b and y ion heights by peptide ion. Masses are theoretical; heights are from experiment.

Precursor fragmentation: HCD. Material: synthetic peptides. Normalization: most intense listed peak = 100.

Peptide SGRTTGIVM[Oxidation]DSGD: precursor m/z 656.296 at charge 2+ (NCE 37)
134.045 19 [y1+]
145.061 14 [b2+]
191.066 27 [y2+]
278.098 10 [y3+]
280.643 1 [b6++]
301.162 8 [b3+]
337.185 4 [b7++]
386.719 6 [b8++]
393.125 5 [y4+]
402.210 4 [b4+]
460.237 2 [b9++]
503.257 7 [b5+]
517.750 1 [b10++]
540.161 7 [y5+]
560.279 26 [b6+]
639.229 2 [y6+]
673.363 100 [b7+]
772.431 78 [b8+]
919.467 12 [b9+]
1034.494 9 [b10+]
1121.526 1 [b11+]

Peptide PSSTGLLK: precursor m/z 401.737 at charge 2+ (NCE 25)
147.113 32 [y1+]
185.092 21 [b2+]
260.197 10 [y2+]
373.281 2 [y3+]
430.302 4 [y4+]
531.350 5 [y5+]
543.277 11 [b6+]
618.382 49 [y6+]
656.361 4 [b7+]
705.414 100 [y7+]

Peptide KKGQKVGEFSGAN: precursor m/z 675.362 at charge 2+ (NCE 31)
133.061 22 [y1+]
204.098 9 [y2+]
257.197 15 [b2+]
261.119 6 [y3+]
314.219 2 [b3+]
348.151 11 [y4+]
428.256 1 [b8++]
442.277 6 [b4+]
495.220 9 [y5+]
501.790 6 [b9++]
545.306 17 [b10++]
570.372 9 [b5+]
573.817 18 [b11++]
609.336 100 [b12++]
611.315 19 [y12++]
669.441 17 [b6+]
681.284 8 [y7+]
726.462 4 [b7+]
780.352 4 [y8+]
855.505 12 [b8+]
908.447 6 [y9+]
1002.573 12 [b9+]
1089.605 8 [b10+]
1093.527 25 [y11+]
1146.627 5 [b11+]
1217.664 9 [b12+]
1221.622 5 [y12+]

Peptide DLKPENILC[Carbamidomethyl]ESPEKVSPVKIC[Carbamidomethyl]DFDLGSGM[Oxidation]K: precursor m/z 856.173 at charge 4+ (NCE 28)
147.113 3 [y1+]
229.118 6 [b2+]
294.148 3 [y2+]
351.170 2 [y3+]
357.213 14 [b3+]
438.202 4 [y4+]
495.223 9 [y5+]
573.234 2 [y10++]
583.309 3 [b5+]
608.307 19 [y6+]
629.776 7 [y11++]
632.990 3 [y17+++]
693.823 5 [y12++]
697.352 5 [b6+]
708.355 10 [y19+++]
723.334 5 [y7+]
737.366 13 [y20+++]
759.743 10 [b20+++]
763.364 3 [b13++]
791.884 7 [y14++]
810.436 10 [b7+]
813.087 3 [b21+++]
827.411 23 [b14++]
835.400 11 [y15++]
851.429 10 [b22+++]
876.945 6 [b15++]
884.934 9 [y16++]
920.461 6 [b16++]
923.520 7 [b8+]
938.794 6 [b24+++]
947.127 4 [y25+++]
948.982 3 [y17++]
985.430 10 [y9+]
995.496 2 [b26+++]
1013.503 3 [y18++]
1018.522 11 [b18++]
1022.492 100 [y27+++]
1062.029 9 [y19++]
1065.191 3 [y28+++]
1082.570 6 [b19++]
1083.550 6 [b9+]
1105.545 5 [y20++]
1145.460 16 [y10+]
1170.067 3 [y21++]
1212.593 5 [b10+]
1250.082 6 [y22++]
1258.544 7 [y11+]
1299.625 5 [b11+]
1306.624 5 [y23++]

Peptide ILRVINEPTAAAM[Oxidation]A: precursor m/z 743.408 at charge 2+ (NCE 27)
237.090 100 [y2+]
308.127 48 [y3+]
379.165 22 [y4+]
383.277 11 [b3+]
450.202 10 [y5+]
468.287 3 [b8++]
482.345 6 [b4+]
518.811 13 [b9++]
554.330 37 [b10++]
589.848 73 [b11++]
595.429 17 [b5+]
625.367 37 [b12++]
648.302 34 [y7+]
698.884 17 [b13++]
709.472 17 [b6+]
777.345 3 [y8+]
838.515 61 [b7+]
891.388 2 [y9+]
935.567 3 [b8+]
1036.615 19 [b9+]
1107.652 48 [b10+]
1178.689 60 [b11+]
1249.726 73 [b12+]

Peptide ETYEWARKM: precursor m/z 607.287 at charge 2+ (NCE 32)
150.058 5 [y1+]
231.098 15 [b2+]
278.153 8 [y2+]
346.189 7 [y5++]
394.161 6 [b3+]
410.710 4 [y6++]
434.254 16 [y3+]
492.242 29 [y7++]
505.292 53 [y4+]
523.203 2 [b4+]
532.762 9 [b8++]
542.766 17 [y8++]
691.371 100 [y5+]
820.413 76 [y6+]
936.421 3 [b7+]
983.477 52 [y7+]
1064.516 4 [b8+]
1084.524 4 [y8+]

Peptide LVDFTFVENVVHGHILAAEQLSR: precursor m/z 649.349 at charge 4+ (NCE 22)
175.119 1 [y1+]
188.121 1 [y3++]
213.160 48 [b2+]
252.150 1 [y4++]
262.151 2 [y2+]
316.672 1 [y5++]
328.187 10 [b3+]
352.190 1 [y6++]
375.235 2 [y3+]
387.709 1 [y7++]
444.251 1 [y8++]
444.577 1 [y12+++]
475.255 2 [b4+]
477.600 1 [y13+++]
500.793 1 [y9++]
503.294 2 [y4+]
510.623 1 [y14+++]
532.272 1 [b14+++]
548.637 1 [y15+++]
569.322 1 [y10++]
569.967 2 [b15+++]
576.303 2 [b5+]
591.652 1 [y16+++]
597.833 1 [y11++]
607.661 3 [b16+++]
624.674 3 [y17+++]
631.340 2 [b17+++]
632.336 3 [y5+]
655.019 1 [b18+++]
666.363 2 [y12++]
673.697 9 [y18+++]
698.034 1 [b19+++]
700.864 1 [b12++]
703.373 3 [y6+]
707.380 14 [y19+++]
715.897 2 [y13++]
723.371 1 [b6+]
740.720 1 [b20+++]
756.403 10 [y20+++]
765.431 1 [y14++]
774.410 5 [y7+]
778.414 1 [b21+++]
794.745 100 [y21+++]
797.904 1 [b14++]
822.440 2 [b7+]
822.452 2 [y15++]
827.768 9 [y22+++]
854.446 1 [b15++]
886.974 3 [y16++]
887.495 4 [y8+]
910.988 1 [b16++]
936.508 2 [y17++]
946.507 1 [b17++]
1000.579 1 [y9+]
1010.042 1 [y18++]
1046.547 1 [b19++]
1060.566 1 [y19++]
1110.576 1 [b20++]